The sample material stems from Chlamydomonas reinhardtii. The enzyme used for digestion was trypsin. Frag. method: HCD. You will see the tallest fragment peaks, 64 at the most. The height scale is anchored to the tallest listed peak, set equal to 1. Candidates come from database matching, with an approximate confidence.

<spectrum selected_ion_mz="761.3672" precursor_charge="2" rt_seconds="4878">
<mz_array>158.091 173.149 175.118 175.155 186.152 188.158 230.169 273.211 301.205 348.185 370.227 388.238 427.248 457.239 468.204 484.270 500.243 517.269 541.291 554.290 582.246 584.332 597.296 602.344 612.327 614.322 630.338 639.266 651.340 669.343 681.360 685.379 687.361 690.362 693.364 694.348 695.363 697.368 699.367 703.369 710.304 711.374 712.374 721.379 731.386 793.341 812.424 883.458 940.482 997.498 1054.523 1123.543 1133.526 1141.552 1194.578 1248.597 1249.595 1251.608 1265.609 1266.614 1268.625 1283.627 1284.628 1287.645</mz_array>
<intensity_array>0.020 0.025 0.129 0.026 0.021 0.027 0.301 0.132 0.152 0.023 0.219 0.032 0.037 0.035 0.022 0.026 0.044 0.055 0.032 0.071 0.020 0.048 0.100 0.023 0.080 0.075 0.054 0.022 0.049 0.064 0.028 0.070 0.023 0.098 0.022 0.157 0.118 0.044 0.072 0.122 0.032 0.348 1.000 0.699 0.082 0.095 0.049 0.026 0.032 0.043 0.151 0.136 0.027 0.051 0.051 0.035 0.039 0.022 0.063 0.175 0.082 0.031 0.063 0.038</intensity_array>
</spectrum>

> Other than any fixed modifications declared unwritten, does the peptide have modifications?
Yes. What should be reported: a TMT 6/10/11-plex tag on the N-terminus and phosphorylation on S2.

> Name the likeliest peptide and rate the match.
[TMT6plex]-AS[Phospho]GGGATPPPGSTR
How sure: 0.99

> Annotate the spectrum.
y1 = 175.118, y5 = 517.269, y6 = 614.322, y7 = 711.374, y8 = 812.424, y9 = 883.458, y10 = 940.482, y11 = 997.498, y12 = 1054.523, b1 = 301.205, b2 = 468.204, b4 = 582.246, b5 = 639.266, b6 = 710.304, y1-NH3 = 158.091, y5-NH3 = 500.243, y6-NH3 = 597.296, y7-H2O = 693.364, y7-NH3 = 694.348, y13-H3PO4 = 1123.543, b2-H3PO4 = 370.227, b3-H3PO4 = 427.248, b4-H3PO4 = 484.270, b5-H3PO4 = 541.291, b6-H3PO4 = 612.327, b7-H2O = 793.341, a1 = 273.211, precursor-H3PO4++ = 712.374, intact tag = 230.169

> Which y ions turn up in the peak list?
y1, y5, y6, y7, y8, y9, y10, y11 and y12.

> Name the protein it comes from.
EF-hand domain-containing protein (CHLRE_02g141700v5, A0A2K3E450), residues 255 to 268.